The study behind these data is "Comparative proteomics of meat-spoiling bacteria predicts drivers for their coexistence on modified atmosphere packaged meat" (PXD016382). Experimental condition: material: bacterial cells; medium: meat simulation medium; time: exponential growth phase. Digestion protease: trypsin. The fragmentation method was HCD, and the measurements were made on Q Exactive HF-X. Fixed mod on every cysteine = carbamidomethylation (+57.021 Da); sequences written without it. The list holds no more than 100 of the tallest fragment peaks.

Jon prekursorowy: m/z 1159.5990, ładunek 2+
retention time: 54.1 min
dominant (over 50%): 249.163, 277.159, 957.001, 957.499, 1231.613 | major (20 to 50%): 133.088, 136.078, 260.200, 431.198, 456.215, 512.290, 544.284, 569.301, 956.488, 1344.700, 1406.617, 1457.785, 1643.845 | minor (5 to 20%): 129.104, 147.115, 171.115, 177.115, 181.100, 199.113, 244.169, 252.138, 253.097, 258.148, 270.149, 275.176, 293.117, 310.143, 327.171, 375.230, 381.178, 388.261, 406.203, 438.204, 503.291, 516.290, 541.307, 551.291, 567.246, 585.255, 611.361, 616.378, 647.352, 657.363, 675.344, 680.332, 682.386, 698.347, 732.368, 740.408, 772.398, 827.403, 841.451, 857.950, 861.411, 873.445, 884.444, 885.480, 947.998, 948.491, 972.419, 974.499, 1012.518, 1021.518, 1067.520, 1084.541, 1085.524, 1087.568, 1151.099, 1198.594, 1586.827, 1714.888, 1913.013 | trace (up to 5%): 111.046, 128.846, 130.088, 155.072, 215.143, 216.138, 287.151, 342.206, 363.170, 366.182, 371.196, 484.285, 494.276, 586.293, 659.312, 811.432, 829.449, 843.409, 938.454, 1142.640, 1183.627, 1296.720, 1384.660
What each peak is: 147.115 is y1; 260.200 is y2; 375.230 is y3; 512.290 is y4; 611.361 is y5; 740.408 is y6; 841.451 is y7; 1084.541 is y9; 1231.613 is y10; 1344.700 is y11; 1457.785 is y12; 1586.827 is y13; 1643.845 is y14; 1714.888 is y15; 857.950 is y15^2+; 957.001 is y17^2+; 1021.518 is y18^2+; 277.159 is b2; 406.203 is b3; 675.344 is b6; 732.368 is b7; 861.411 is b8; 974.499 is b9; 129.104 is y1-18; 130.088 is y1-17; 494.276 is y4-18; 1067.520 is y9-17; 947.998 is y17-18^2+; 948.491 is y17-17^2+; 1012.518 is y18-18^2+; 586.293 is b5-18; 956.488 is b9-18; 249.163 is a2; 647.352 is a6; 252.138 is int PTA-18; 253.097 is int HD; 270.149 is int PTA; 293.117 is int YE; 327.171 is int PTAG; 366.182 is int EVH; 371.196 is int AGEI; 456.215 is int PTAGE; 503.291 is int EIIF; 569.301 is int PTAGEI; 136.078 is imm Y; 957.499 is y17^2+ isotope
Assignment: LYEPTAGEIIFQDTEVHDIK
Certainty: 99%
Also possible: none
Modifications: none
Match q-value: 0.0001
Precursor neutral mass: 2317.183 Da